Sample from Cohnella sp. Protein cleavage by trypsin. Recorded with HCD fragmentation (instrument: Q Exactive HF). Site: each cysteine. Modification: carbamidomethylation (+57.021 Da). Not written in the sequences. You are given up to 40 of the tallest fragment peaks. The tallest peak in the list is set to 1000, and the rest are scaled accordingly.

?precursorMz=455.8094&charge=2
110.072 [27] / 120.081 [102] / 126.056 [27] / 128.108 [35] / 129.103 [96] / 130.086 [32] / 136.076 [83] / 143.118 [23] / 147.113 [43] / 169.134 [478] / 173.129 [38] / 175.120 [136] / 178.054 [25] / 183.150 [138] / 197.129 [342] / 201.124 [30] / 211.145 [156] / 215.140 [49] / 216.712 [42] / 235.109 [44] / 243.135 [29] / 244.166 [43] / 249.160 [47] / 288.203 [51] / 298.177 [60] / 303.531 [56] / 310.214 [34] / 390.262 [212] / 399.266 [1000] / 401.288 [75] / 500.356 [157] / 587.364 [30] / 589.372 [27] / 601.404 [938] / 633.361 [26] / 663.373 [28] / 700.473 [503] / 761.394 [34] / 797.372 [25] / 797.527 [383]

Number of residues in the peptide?
8 residues long.

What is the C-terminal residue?
R (arginine).

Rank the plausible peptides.
IPVTVLLR
Estimated confidence: 99%

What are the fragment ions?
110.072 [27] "none" / 120.081 [102] "none" / 126.056 [27] "none" / 128.108 [35] "none" / 129.103 [96] "none" / 130.086 [32] "none" / 136.076 [83] "none" / 143.118 [23] "none" / 147.113 [43] "none" / 169.134 [478] "int PV-CO" / 173.129 [38] "int VT-CO" / 175.120 [136] "y(1)" / 178.054 [25] "none" / 183.150 [138] "a(2)" / 197.129 [342] "int PV" / 201.124 [30] "int VT" / 211.145 [156] "b(2)" / 215.140 [49] "none" / 216.712 [42] "none" / 235.109 [44] "none" / 243.135 [29] "none" / 244.166 [43] "none" / 249.160 [47] "none" / 288.203 [51] "y(2)" / 298.177 [60] "int PVT" / 303.531 [56] "none" / 310.214 [34] "b(3)" / 390.262 [212] "y(7)-H2O^2" / 399.266 [1000] "y(7)^2" / 401.288 [75] "y(3)" / 500.356 [157] "y(4)" / 587.364 [30] "none" / 589.372 [27] "none" / 601.404 [938] "y(5)" / 633.361 [26] "none" / 663.373 [28] "none" / 700.473 [503] "y(6)" / 761.394 [34] "none" / 797.372 [25] "none" / 797.527 [383] "y(7)"

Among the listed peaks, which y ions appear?
y1, y2, y3, y4, y5, y6 and y7.

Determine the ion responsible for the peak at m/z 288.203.
m/z 288.203, ion y(2), the last 2 residues (LR), charge 1+.

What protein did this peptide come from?
DNA-directed RNA polymerase subunit beta (rpoB, A0A3D9HUI5, Cohnella phaseoli), residues 189 to 196; the same sequence is also encoded elsewhere (other genes: 1).